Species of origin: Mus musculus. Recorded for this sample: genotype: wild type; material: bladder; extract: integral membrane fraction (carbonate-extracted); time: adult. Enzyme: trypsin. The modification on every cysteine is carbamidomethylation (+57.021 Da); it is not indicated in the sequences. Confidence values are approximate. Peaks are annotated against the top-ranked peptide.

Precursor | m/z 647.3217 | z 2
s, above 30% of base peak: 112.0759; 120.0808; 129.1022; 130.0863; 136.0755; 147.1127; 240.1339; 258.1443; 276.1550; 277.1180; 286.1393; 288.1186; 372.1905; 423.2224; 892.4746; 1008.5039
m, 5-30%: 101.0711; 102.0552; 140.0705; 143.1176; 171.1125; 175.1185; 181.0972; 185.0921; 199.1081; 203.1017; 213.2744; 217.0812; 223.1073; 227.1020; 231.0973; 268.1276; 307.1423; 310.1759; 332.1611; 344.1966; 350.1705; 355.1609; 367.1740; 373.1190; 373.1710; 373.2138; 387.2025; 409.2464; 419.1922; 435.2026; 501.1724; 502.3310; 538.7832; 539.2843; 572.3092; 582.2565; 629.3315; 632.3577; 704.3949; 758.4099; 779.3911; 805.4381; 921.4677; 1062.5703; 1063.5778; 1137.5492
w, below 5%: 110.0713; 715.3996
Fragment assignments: 147.1127 = y1 | 310.1759 = y2 | 409.2464 = y3 | 572.3092 = y4 | 758.4099 = y6 | 921.4677 = y7 | 1008.5039 = y8 | 1137.5492 = y9 | 286.1393 = b2 | 373.1710 = b3 | 130.0863 = y1-NH3 | 268.1276 = b2-H2O | 355.1609 = b3-H2O | 129.1022 = a1 | 258.1443 = a2 | 332.1611 = internal YSV-H2O | 350.1705 = internal YSV | 102.0552 = imm(E) | 136.0755 = imm(Y)
Interpretation: K(+27.99)ESYSVYVYK
Conf.: 0.75
Lower-ranked matches: (+27.99)-KESYSVYVYK, 0.15